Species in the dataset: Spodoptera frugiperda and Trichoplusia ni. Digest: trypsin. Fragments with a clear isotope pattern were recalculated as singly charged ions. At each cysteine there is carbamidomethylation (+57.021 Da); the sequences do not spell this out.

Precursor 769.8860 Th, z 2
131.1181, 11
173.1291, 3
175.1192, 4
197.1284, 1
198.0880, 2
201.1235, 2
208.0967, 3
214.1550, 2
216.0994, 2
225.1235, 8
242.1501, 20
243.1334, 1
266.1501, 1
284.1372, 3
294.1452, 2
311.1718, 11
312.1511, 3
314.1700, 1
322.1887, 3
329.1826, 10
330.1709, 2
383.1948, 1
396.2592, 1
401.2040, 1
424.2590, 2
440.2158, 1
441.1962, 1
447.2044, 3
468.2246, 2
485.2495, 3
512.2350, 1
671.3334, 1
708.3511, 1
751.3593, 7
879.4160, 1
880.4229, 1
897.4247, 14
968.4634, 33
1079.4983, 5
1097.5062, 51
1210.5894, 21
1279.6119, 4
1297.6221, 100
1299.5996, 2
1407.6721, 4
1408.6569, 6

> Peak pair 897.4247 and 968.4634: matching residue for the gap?
Difference 71.0387, in line with alanine (A) (residue mass 71.0371).

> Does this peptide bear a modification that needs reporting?
No modification to report.

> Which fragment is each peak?
175.1192 y1 +R; 322.1887 y2 +F; 485.2495 y3 +Y; 671.3334 y4 +W; 897.4247 y6 +EP; 968.4634 y7 +A; 1097.5062 y8 +E; 1210.5894 y9 +I; 1297.6221 y10 +S; 242.1501 b2 +LQ; 329.1826 b3 +S; 468.2246 y3-NH3; 751.3593 y5-NH3; 879.4160 y6-H2O; 440.2158 y6-H2O²⁺; 1079.4983 y8-H2O; 1279.6119 y10-H2O; 1407.6721 y11-H2O; 1408.6569 y11-NH3; 225.1235 b2-NH3; 311.1718 b3-H2O; 424.2590 b4-H2O; 214.1550 a2; 173.1291 int(SI-CO); 198.0880 int(QS-H2O); 201.1235 int(SI); 216.0994 int(QS); 243.1334 int(IE); 284.1372 int(PW); 314.1700 int(IEA); 401.2040 int(SIEA); 447.2044 int(PWY); 880.4229 y6-H2O iso1

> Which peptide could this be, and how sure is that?
LQSIEAEPWYFR
Confidence: firm

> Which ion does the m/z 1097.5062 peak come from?
m/z 1097.5062 = y8; the last 8 residues (EAEPWYFR), charge 1+.

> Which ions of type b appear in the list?
b2 and b3.

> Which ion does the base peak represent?
What appears at m/z 1297.6221 is y10, namely the last 10 residues (SIEAEPWYFR), charge 1+.